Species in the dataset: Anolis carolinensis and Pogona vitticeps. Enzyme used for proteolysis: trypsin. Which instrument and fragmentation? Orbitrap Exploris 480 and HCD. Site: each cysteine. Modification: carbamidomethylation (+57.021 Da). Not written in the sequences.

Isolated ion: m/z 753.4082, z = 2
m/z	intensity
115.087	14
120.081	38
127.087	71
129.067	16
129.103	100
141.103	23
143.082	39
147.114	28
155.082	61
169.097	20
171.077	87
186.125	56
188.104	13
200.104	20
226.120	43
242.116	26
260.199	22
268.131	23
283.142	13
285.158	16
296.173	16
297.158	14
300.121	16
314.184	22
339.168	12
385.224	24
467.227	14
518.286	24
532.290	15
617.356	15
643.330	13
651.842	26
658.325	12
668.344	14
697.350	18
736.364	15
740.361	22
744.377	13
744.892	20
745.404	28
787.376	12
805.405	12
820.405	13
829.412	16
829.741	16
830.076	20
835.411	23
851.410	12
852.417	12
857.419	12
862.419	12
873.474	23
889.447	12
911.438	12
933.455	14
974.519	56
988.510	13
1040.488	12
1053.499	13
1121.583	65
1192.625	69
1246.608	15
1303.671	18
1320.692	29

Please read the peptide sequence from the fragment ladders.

Converting the precursor at m/z 753.4082 (2+) to neutral mass gives 1504.802 Da.

Here is the y series, read from the C-terminus and starting from water plus a proton (19.018):
y1 147.114: +128.096 = K
y2 260.199: +113.085 = L/I
y4 518.286: +258.087 = tentatively E + E
y5 617.356: +99.070 = V
y6 745.404: +128.048 = Q
y7 873.474: +128.070 = Q
y8 974.519: +101.045 = T
y9 1121.583: +147.064 = F
y10 1192.625: +71.042 = A
y11 1320.692: +128.067 = Q
Gap between the last y ion and the whole peptide (MH+): 185.12 = possibly G + K

Start at 1.007 (a proton) and follow the b series from the N-terminus:
b2 186.125: +185.118 = possibly G + K
b3 314.184: +128.059 = Q
b4 385.224: +71.040 = A
b5 532.290: +147.066 = F
b? 889.447: +357.157 = a gap of unknown composition
b? 988.510: +99.063 = V
b? 1246.608: +258.098 = tentatively E + E
How far from the last b ion to MH+ minus water? 241.19 = possibly K + L/I

Together the steps give [185.118]QAFTQQV[258.098]LK, with each open stretch written as its mass. Each L may be isoleucine.

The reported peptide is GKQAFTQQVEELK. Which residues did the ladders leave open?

185.118 Da is GK, whose residues add up to 185.116.
258.098 Da is EE, whose residues add up to 258.085.
The peptide's calculated mass is 1504.789 Da.

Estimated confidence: firm
Assigned peaks:
* 147.11 = y1+
* 260.20 = y2+
* 518.29 = y4+
* 617.36 = y5+
* 745.40 = y6+
* 873.47 = y7+
* 974.52 = y8+
* 1121.58 = y9+
* 1192.63 = y10+
* 1320.69 = y11+
* 186.13 = b2+
* 314.18 = b3+
* 385.22 = b4+
* 532.29 = b5+
* 889.45 = b8+
* 988.51 = b9+
* 1246.61 = b11+
* 129.10 = y1-H2O+
* 1303.67 = y11-NH3+
* 651.84 = y11-H2O++
* 169.10 = b2-NH3+
* 296.17 = b3-H2O+
* 297.16 = b3-NH3+
* 744.38 = b7-NH3+
* 744.89 = p-NH3++
* 200.10 = internal QA
* 120.08 = Imm-F